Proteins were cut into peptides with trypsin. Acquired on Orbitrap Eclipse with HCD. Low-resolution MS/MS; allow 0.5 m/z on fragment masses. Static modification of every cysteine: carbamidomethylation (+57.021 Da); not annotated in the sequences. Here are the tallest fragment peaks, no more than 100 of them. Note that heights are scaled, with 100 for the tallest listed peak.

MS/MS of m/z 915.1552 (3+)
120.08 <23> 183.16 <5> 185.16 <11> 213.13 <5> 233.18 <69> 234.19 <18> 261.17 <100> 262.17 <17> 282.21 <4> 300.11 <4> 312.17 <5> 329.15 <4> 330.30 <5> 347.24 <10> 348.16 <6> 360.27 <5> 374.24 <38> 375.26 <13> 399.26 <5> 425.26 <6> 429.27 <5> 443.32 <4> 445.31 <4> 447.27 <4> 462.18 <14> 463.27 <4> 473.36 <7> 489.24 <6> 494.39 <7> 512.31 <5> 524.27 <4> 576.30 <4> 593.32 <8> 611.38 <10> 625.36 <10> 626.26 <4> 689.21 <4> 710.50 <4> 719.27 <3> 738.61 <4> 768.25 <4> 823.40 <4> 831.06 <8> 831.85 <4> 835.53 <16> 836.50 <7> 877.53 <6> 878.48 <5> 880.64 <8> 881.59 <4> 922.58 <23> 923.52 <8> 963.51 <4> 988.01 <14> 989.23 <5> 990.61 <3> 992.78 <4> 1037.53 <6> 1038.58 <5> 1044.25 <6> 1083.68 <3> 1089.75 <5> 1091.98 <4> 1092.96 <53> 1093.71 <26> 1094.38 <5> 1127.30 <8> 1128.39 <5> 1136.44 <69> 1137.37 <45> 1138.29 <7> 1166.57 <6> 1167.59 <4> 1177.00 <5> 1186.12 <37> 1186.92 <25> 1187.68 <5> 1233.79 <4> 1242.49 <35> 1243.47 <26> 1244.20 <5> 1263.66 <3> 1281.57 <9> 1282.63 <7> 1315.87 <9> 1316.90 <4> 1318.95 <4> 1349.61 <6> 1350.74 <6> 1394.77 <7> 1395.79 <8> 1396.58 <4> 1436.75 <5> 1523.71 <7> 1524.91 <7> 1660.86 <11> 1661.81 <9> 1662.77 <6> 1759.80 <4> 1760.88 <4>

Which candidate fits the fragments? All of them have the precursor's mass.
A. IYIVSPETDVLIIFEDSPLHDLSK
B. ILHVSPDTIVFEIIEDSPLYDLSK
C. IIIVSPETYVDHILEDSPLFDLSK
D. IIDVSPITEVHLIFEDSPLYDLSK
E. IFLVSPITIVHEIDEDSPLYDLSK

E, which is IFLVSPITIVHEIDEDSPLYDLSK.

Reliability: confident
Ion assignments: 234.19 y2 +SK, 347.24 y3 +L, 462.18 y4 +D, 625.36 y5 +Y, 835.53 y7 +PL, 922.58 y8 +S, 1037.53 y9 +D, 1166.57 y10 +E, 1281.57 y11 +D, 1394.77 y12 +I, 1523.71 y13 +E, 1660.86 y14 +H, 831.06 y14(2+), 1759.80 y15 +V, 880.64 y15(2+), 1044.25 y18(2+) +ITI, 1092.96 y19(2+) +P, 1136.44 y20(2+) +S, 1242.49 y22(2+) +LV, 1315.87 y23(2+) +F, 261.17 b2 +IF, 374.24 b3 +L, 473.36 b4 +V, 1083.68 b10, 330.30 y3-NH3, 1263.66 y11-H2O, 1127.30 y20-H2O(2+), 233.18 a2, 120.08 imm. F, 375.26 b3 M+1, 463.27 y4 M+1, 626.26 y5 M+1, 836.50 y7 M+1, 923.52 y8 M+1, 1038.58 y9 M+1, 1167.59 y10 M+1, 1282.63 y11 M+1, 1395.79 y12 M+1, 1524.91 y13 M+1, 1661.81 y14 M+1, 1760.88 y15 M+1